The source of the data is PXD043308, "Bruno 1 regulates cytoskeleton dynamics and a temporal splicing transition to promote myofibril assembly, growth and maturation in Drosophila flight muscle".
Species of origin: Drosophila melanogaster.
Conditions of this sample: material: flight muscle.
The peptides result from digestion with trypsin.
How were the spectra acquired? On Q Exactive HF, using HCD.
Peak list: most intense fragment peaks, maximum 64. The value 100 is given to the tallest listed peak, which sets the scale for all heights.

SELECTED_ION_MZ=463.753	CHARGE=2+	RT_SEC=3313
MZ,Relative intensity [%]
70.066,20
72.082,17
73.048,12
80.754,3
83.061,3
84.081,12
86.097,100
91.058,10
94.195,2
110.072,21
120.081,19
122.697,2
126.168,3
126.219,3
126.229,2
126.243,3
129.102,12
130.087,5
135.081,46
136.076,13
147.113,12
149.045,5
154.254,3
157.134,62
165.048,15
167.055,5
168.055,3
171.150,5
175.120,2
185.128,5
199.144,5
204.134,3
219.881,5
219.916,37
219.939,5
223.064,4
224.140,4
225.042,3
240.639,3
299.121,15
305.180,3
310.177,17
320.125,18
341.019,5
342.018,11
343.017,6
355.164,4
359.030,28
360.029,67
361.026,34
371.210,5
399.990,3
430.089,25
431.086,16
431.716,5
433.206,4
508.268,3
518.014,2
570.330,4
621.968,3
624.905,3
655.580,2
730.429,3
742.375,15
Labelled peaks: imm. L/I 86.10, a2 157.13, imm. F 120.08, internal-GDF 320.13, y2 310.18, y6 742.38, imm. Y 136.08, y1-H2O 129.10, y1 147.11, imm. K-NH3 84.08, y1-NH3 130.09, b2 185.13, y4 570.33, internal-LGDF 433.21, b3-H2O 224.14
Matches:
- ALGDFIYK, 90%
Formula: C45H67N9O12 | Calculated mass: 925.4909 Da | Bonds covered: 4 of 7